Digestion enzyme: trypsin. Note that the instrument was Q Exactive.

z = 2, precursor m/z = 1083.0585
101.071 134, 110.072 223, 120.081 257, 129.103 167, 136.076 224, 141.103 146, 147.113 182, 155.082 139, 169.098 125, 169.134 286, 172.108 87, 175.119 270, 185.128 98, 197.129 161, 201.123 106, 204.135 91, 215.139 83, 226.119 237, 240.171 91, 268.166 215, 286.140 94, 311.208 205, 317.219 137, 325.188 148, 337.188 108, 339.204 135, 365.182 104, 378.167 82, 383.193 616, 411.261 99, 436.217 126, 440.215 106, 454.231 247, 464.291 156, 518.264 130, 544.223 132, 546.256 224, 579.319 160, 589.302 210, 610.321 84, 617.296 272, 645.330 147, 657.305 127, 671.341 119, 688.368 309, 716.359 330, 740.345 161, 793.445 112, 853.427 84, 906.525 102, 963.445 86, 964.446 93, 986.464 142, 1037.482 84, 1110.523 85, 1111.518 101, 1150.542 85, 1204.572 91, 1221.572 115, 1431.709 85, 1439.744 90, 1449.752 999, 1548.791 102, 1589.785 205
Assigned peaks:
mz,ion
120.081,Imm-F
129.103,y1-18
136.076,Imm-Y
141.103,a2
147.113,y1
169.098,b2
226.119,b3
268.166,int PGL
286.140,int GLD
311.208,a4
317.219,y3
339.204,b4
378.167,int DYV
383.193,int PGLD
436.217,b5-18
454.231,b5
464.291,y4
544.223,int PTETD
546.256,int PGLDY
579.319,y5
589.302,a6
617.296,b6
645.330,int PGLDYV
688.368,a7
716.359,b7
793.445,y7
906.525,y8
1449.752,y13
Assignment: APGLDYVPTETDLTIDFAVK
Estimated confidence: confident
Modified residues: none | Formula: C99H153N21O33 | Calculated monoisotopic mass: 2164.0940 Da | Matched intensity: 59% | Backbone bonds with an ion: 12 of 19 | Precursor neutral mass: 2164.102 Da | Residues the ladder does not order: A1-P2, P8-D12, T14-I15, A18-V19